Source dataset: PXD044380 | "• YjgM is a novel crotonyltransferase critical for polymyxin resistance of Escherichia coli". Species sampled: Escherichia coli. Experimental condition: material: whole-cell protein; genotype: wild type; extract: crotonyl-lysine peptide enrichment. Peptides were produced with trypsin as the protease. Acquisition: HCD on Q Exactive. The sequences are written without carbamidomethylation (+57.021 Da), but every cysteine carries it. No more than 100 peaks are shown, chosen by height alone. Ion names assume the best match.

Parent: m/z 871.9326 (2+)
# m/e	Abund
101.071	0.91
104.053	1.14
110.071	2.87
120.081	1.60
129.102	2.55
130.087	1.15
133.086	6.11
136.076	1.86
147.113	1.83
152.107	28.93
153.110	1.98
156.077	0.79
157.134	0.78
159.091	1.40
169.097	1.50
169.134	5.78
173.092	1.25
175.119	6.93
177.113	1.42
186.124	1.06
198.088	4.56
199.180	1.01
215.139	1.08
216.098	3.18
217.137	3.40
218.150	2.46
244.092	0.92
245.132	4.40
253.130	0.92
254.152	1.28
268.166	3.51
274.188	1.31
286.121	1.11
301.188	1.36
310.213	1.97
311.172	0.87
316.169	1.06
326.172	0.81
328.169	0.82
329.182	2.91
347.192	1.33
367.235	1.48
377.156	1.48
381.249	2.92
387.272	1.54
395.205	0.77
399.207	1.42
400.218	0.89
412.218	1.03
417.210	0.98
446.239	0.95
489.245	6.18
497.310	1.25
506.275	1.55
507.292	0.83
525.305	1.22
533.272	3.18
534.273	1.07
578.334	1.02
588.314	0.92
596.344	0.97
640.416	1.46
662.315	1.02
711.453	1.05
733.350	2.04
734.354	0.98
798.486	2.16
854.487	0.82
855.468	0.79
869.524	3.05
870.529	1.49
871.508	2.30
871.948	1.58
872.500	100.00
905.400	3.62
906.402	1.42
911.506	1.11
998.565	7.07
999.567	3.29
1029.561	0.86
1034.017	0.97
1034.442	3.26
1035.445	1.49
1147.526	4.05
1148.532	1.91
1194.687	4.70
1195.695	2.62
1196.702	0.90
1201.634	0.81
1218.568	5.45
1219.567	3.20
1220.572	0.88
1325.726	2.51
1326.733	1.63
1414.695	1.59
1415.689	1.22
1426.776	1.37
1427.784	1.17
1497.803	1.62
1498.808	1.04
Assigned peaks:
1218.568 y11
198.088 b3-H2O
1147.526 y10
905.400 y8
1034.442 y9
1219.567 y11 isotope
216.098 b3
533.272 y4
381.249 ALK[+68.0262] internal
329.182 b4
129.102 y1-H2O
218.150 y2
733.350 y6
1148.532 y10 isotope
147.113 y1
1414.695 y12
1035.445 y9 isotope
906.402 y8 isotope
159.091 imm(W)
301.188 a4
347.192 y3
497.310 a5
1415.689 y12 isotope
525.305 b5
130.087 y1-NH3
534.273 y4 isotope
578.334 b6-H2O
662.315 y5
734.354 y6 isotope
596.344 b6
244.092 GDA internal
1220.572 y11 2nd isotope
311.172 b4-H2O
507.292 b5-H2O
ID: GSALK[+68.0262]ALEGDAEWEAK (confidence 99%)
Chemical formula: C77H119N19O27; Precursor mass error: -0.9 ppm; Cleavages seen: 12 of 15; Order not fixed by the main ion series: G1-A3, G9-D10